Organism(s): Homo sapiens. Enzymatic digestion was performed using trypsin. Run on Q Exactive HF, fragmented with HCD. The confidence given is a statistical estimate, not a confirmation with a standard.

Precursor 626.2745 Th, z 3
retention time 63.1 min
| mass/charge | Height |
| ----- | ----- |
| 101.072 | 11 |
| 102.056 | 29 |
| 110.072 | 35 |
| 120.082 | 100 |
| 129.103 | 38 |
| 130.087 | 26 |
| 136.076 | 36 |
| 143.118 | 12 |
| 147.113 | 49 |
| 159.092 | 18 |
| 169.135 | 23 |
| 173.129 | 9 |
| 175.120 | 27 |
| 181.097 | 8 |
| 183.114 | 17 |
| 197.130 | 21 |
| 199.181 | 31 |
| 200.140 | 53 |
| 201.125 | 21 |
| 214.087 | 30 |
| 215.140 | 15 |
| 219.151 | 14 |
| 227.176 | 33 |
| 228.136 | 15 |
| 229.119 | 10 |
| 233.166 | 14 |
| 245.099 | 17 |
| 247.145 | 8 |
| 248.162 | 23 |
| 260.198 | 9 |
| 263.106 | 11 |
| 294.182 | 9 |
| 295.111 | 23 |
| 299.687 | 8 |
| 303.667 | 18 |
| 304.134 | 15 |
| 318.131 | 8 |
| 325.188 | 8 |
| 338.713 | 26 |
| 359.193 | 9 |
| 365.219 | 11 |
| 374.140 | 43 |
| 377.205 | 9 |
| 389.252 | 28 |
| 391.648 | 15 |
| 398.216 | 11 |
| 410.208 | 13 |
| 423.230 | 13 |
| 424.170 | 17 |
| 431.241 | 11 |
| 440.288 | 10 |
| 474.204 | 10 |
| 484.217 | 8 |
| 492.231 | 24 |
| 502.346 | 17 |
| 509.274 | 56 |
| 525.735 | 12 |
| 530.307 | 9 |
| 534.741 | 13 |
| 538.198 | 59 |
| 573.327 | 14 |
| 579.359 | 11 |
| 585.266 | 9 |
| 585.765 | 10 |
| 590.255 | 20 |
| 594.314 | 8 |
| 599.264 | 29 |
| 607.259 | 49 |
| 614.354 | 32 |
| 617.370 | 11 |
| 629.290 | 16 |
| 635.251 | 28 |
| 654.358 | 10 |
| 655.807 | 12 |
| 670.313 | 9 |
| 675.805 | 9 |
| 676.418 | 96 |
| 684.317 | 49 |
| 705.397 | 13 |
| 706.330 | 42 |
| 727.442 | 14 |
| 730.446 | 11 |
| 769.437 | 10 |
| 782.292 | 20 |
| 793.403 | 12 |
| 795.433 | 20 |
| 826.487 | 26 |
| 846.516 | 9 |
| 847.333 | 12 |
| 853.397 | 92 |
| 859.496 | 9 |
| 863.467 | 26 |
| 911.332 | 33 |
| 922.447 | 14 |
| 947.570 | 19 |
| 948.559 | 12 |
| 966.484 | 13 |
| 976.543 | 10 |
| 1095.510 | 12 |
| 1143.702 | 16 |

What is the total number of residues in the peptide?
Its length is 15 residues.

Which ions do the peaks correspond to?
y1 at 147.113; y2 at 248.162; y3 at 377.205; y4 at 492.231; y5 at 607.259; y5++ at 304.134; y6 at 706.330; y7 at 853.397; y8 at 966.484; y11++ at 670.313; b2 at 295.111; b4 at 538.198; b5 at 635.251; b6 at 782.292; b7 at 911.332; y1-H2O at 129.103; y1-NH3 at 130.087; y3-H2O at 359.193; b4-CH4SO at 474.204; b7-CH4SO at 847.333; PM[+15.9949]E internal at 374.140; imm. Q at 101.072; imm. E at 102.056; imm. F at 120.082

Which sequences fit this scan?
1) FM[+15.9949]QDPM[+15.9949]EIFVDDETK, 99%
Probably mixed in: NLPPSGAVPVTGIPPHVVK (3+, m/z 627.03): b2 at 228.136; b3 at 325.188; b5 at 509.274; y6 at 676.418; y9 at 947.570